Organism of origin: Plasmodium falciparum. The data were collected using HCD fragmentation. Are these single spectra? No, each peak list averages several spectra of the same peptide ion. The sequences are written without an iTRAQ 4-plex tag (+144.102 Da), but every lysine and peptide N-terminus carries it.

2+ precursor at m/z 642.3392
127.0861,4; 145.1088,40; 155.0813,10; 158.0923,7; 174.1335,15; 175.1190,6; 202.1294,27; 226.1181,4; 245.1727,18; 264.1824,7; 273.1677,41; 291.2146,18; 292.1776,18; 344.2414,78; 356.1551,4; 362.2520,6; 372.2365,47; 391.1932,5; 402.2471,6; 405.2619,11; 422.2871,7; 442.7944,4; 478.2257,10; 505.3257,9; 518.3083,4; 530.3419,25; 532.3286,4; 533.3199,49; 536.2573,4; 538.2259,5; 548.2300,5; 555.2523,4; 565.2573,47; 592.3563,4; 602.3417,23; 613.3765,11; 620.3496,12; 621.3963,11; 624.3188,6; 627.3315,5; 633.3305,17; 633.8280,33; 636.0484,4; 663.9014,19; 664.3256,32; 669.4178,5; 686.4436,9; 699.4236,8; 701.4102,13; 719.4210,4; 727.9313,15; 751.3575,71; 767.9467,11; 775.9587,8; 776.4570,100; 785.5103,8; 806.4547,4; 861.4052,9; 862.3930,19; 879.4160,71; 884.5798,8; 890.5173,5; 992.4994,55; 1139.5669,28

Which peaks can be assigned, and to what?
y1 at 175.1190; y3 at 391.1932; y4 at 478.2257; y5 at 565.2573; y6 at 664.3256; y7 at 751.3575; y8 at 879.4160; y9 at 992.4994; b1 at 292.1776; b2 at 405.2619; b3 at 533.3199; b4 at 620.3496; b5 at 719.4210; b6 at 806.4547; y1-NH3 at 158.0923; y5-NH3 at 548.2300; y8-H2O at 861.4052; y8-NH3 at 862.3930; b4-H2O at 602.3417; b5-H2O at 701.4102; a1 at 264.1824; a3 at 505.3257; a4 at 592.3563; precursor-H2O++ at 633.3305; precursor-NH3++ at 633.8280; whole tag at 145.1088

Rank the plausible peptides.
FIQSVSSSER, confident, 99%

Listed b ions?
b1, b2, b3, b4, b5 and b6.

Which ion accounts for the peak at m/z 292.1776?
m/z 292.1776 is due to b1, that is, the first residue (F), charge 1+.

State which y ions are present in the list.
y1, y3, y4, y5, y6, y7, y8 and y9.